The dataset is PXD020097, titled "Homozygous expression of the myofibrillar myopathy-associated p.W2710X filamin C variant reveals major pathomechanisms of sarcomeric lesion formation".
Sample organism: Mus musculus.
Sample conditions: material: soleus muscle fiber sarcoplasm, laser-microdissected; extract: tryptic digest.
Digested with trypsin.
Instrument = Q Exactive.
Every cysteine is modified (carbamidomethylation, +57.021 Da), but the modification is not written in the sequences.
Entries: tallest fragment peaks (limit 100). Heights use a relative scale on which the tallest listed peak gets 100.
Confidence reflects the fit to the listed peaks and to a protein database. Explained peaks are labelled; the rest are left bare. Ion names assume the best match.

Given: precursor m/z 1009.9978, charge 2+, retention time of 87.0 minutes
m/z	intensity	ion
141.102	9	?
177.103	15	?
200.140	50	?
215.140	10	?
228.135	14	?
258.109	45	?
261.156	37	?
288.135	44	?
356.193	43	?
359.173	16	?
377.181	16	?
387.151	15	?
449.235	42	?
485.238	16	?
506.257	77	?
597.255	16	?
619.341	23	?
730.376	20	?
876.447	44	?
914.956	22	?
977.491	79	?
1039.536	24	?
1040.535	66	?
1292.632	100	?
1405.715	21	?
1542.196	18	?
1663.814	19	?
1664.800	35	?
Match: none found
Measured neutral mass: 2017.981 Da